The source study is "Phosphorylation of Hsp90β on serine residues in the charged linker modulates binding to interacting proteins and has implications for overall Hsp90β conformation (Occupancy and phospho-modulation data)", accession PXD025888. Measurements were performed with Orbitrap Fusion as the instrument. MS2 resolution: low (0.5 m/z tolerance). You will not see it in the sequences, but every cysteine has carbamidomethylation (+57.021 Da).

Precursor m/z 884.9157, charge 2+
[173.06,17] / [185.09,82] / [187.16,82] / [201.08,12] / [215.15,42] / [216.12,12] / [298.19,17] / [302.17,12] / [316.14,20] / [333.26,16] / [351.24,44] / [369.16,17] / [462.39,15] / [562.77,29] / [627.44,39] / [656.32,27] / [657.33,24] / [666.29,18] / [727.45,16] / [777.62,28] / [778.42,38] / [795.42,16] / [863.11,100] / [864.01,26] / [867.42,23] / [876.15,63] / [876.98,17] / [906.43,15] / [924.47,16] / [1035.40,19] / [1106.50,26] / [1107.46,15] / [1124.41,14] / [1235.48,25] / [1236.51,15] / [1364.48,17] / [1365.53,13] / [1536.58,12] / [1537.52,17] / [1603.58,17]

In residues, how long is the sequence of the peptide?
14 amino acid residues.

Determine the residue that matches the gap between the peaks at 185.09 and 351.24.
Difference 166.15, in line with arginine (R) with a heavy SILAC label (residue mass 166.11).

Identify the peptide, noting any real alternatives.
TLTAEEAEEEWER[Label:13C(6)15N(4)]R[Label:13C(6)15N(4)], probability 99%

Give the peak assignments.
mz,ion
185.09,y1
351.24,y2
666.29,y4
795.42,y5
924.47,y6
1124.41,y8
562.77,y8(2+)
627.44,y9(2+)
727.45,y11(2+)
215.15,b2
316.14,b3
333.26,y2-H2O
906.43,y6-H2O
1035.40,y7-H2O
1106.50,y8-H2O
1235.48,y9-H2O
1364.48,y10-H2O
1536.58,y12-H2O
298.19,b3-H2O
369.16,b4-H2O
187.16,a2
876.15,precursor-H2O(2+)

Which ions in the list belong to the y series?
y1, y2, y4, y5, y6, y8, y9 and y11.

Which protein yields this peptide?
General transcription factor IIF subunit 1 (GTF2F1, P35269), residues 154 to 167.